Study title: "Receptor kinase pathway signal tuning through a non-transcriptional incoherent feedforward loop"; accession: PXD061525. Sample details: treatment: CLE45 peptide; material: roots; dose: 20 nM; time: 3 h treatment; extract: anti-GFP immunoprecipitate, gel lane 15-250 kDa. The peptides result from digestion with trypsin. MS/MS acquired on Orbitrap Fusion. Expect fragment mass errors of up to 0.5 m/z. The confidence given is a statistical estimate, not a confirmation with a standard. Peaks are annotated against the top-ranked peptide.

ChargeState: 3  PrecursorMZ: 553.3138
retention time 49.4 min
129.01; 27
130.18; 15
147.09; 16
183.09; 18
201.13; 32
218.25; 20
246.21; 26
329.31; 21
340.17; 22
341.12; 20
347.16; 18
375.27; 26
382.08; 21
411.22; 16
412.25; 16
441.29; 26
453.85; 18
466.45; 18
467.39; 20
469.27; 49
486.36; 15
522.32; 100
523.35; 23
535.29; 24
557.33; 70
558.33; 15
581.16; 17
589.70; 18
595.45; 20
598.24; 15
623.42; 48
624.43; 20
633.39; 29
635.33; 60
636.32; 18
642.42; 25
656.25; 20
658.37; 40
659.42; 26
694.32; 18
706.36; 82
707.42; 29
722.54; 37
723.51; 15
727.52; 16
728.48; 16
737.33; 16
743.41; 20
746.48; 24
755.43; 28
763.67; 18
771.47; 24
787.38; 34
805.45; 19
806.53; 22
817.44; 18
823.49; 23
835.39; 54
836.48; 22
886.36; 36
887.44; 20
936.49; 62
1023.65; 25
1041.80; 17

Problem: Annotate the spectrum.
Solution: 246.21 -> y2 | 375.27 -> y3 | 522.32 -> y4 | 635.33 -> y5 | 706.36 -> y6 | 835.39 -> y7 | 936.49 -> y8 | 623.42 -> b7 | 722.54 -> b8 | 823.49 -> b9 | 1023.65 -> b11 | 642.42 -> b13^2+ | 817.44 -> y7-18 | 633.39 -> b13-18^2+ | 595.45 -> y11^2+ or a7 | 523.35 -> y4 isotope | 624.43 -> b7 isotope | 636.32 -> y5 isotope | 707.42 -> y6 isotope | 723.51 -> b8 isotope | 836.48 -> y7 isotope

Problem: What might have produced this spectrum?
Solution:
* KIAGVPGVTEALFEAR (high)

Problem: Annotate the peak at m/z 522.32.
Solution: The ion y4 gives the peak at m/z 522.32; it corresponds to the last 4 residues (FEAR), charge 1+.

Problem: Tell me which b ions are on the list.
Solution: b7, b8, b9, b11 and b13.

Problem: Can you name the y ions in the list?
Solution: y2, y3, y4, y5, y6, y7 and y8.

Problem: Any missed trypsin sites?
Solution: 1 missed: after K1.